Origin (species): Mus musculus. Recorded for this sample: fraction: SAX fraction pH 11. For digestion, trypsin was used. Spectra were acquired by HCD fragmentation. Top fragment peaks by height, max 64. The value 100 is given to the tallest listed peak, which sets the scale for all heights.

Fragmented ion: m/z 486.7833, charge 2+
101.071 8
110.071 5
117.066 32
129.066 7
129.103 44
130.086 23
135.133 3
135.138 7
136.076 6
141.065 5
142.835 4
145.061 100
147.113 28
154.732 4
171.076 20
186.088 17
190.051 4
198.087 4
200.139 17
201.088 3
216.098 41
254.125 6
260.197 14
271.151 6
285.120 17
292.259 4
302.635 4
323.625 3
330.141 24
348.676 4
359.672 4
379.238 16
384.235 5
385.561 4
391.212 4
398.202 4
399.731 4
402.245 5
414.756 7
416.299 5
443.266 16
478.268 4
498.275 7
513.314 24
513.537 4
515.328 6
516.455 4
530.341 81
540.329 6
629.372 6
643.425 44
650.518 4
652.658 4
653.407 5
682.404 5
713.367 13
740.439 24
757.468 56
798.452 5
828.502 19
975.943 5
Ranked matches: {"SGANINRIK": "very high, 99%"}
Error: +0.8 ppm; Matched intensity: 78%; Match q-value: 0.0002; Species: Mus musculus; Precursor neutral mass: 971.552 Da
Labelled peaks: [(145.061, "b2"), (530.341, "y4"), (757.468, "y6"), (643.425, "y5"), (129.103, "y1-H2O"), (216.098, "b3"), (117.066, "a2"), (147.113, "y1"), (740.439, "y6-NH3"), (330.141, "b4"), (513.314, "y4-NH3"), (130.086, "y1-NH3"), (828.502, "y7"), (186.088, "int. AN"), (443.266, "y8²⁺"), (379.238, "y6²⁺"), (260.197, "y2"), (713.367, "b7"), (101.071, "int. GA-CO"), (414.756, "y7²⁺"), (498.275, "int. NINR"), (129.066, "int. GA"), (271.151, "int. NR"), (416.299, "y3"), (384.235, "int. INR"), (198.087, "b3-H2O"), (478.268, "precursor-NH3²⁺"), (348.676, "b7-NH3²⁺")]